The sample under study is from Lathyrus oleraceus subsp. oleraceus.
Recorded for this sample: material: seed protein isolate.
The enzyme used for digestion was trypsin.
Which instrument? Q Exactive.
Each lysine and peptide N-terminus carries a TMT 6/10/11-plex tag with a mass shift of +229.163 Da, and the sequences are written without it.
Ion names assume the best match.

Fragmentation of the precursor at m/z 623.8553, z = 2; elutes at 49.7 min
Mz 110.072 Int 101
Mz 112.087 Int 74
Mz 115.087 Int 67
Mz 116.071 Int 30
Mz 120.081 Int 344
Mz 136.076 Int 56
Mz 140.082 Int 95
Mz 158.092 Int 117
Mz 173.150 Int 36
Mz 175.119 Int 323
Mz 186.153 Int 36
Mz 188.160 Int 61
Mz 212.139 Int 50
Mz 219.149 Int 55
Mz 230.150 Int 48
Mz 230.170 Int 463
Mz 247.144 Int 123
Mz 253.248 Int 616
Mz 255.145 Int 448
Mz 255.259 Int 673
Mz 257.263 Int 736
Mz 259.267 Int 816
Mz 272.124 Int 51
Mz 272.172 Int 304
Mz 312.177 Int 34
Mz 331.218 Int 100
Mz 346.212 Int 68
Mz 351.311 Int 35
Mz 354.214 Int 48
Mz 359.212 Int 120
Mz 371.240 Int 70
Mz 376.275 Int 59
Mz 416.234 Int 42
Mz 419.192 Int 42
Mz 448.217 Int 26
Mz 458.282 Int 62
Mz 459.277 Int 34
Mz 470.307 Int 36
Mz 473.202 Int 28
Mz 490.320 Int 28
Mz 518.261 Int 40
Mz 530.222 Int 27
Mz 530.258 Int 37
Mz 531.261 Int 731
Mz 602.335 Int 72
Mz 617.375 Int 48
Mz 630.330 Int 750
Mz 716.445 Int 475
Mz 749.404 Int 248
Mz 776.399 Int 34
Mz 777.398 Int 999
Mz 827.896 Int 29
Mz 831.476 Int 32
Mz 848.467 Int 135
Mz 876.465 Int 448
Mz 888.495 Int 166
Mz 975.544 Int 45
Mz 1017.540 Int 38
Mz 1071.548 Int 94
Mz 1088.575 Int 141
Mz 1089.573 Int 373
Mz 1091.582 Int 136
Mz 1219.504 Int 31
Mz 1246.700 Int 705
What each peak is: {"175.119": "y1", "272.172": "y2", "371.240": "y3", "470.307": "y4", "617.375": "y5", "716.445": "y6", "831.476": "y7", "888.495": "y8", "359.212": "b1", "416.234": "b2", "531.261": "b3", "630.330": "b4", "777.398": "b5", "876.465": "b6", "975.544": "b7", "158.092": "y1-NH3", "255.145": "y2-NH3", "354.214": "y3-NH3", "331.218": "a1", "602.335": "a4", "749.404": "a5", "848.467": "a6", "1246.700": "p", "219.149": "VF-CO internal", "247.144": "VF internal", "272.124": "GDV internal", "346.212": "VFV internal", "419.192": "GDVF internal", "112.087": "R-NH3 immonium", "120.081": "F immonium", "230.170": "cleaved tag"}
Rank 1: Q(+0.98)GDVFVVPR
ID confidence: secure
Competing matches: none
Mods: deamidation on Q1 | Formula: C54[13C]4H92N13[15N]O16 | Theoretical neutral mass: 1245.6920 Da | Mass error: +3.2 ppm | Explained intensity: 62% | Cleavages seen: 8 of 8 | Species: Pisum sativum